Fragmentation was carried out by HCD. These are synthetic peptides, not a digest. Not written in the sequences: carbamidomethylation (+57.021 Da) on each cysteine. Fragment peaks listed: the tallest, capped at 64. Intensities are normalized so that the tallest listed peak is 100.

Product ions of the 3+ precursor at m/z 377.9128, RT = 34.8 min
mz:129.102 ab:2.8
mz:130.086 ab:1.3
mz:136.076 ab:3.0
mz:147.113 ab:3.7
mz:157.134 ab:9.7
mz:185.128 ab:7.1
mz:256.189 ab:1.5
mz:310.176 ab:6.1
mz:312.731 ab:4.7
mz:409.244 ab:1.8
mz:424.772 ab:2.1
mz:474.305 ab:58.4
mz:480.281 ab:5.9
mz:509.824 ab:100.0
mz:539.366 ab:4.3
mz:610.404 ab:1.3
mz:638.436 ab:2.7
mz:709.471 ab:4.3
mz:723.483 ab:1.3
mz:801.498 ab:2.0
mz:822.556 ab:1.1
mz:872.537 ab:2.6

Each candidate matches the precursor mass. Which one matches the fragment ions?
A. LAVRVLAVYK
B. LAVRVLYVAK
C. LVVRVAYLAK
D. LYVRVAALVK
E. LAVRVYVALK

Answer: A
How many b and y ions does each candidate match? 11 for A, 7 for B, 4 for C, 2 for D and 8 for E.

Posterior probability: 0.99
Labelled peaks: 509.824 [y9++]; 474.305 [y8++]; 157.134 [a2]; 185.128 [b2]; 310.176 [y2]; 480.281 [y4]; 539.366 [b5]; 147.113 [y1]; 136.076 [imm. Y]; 129.102 [y1-H2O]; 424.772 [y7++]; 409.244 [y3]; 723.483 [b7]; 130.086 [y1-NH3]; 822.556 [b8]